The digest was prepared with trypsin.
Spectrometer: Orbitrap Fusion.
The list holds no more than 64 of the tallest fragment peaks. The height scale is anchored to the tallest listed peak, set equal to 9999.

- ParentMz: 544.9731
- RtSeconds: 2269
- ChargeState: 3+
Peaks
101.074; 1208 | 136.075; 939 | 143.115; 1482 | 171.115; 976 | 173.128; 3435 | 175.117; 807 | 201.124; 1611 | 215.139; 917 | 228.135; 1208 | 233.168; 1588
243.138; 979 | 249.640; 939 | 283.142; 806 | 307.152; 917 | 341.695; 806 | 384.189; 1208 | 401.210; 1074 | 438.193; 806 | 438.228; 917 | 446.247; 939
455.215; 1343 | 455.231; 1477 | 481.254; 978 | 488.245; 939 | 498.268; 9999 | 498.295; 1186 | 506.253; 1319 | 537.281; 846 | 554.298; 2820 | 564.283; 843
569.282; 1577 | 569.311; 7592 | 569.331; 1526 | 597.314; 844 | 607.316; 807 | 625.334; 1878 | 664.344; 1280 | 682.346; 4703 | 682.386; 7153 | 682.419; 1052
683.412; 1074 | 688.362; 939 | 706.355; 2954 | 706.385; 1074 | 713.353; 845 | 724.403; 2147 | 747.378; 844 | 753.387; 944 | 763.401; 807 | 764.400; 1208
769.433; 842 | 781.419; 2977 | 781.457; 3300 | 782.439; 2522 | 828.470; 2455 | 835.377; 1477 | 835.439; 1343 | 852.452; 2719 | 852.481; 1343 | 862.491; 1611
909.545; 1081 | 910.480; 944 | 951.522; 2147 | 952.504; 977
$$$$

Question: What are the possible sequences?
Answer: VAPANTAVQVIAPPER (high, 99%)

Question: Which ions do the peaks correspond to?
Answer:
* 143.115 = a2
* 171.115 = b2
* 175.117 = y1
* 228.135 = int. VQ
* 249.640 = y4^2
* 283.142 = int. PAN
* 341.695 = y6^2
* 384.189 = y3-17
* 401.210 = y3
* 498.268 = y4
* 554.298 = b6
* 569.311 = y5
* 607.316 = b7-18
* 625.334 = b7
* 682.386 = y6
* 706.385 = b8-18
* 724.403 = b8
* 781.457 = y7
* 835.439 = b9-17
* 852.452 = b9
* 951.522 = b10

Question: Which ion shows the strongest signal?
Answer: What appears at m/z 498.268 is y4, namely the last 4 residues (PPER), charge 1+.

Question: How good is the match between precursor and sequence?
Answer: The m/z calculates to 544.9738, so the error is -1.2 ppm.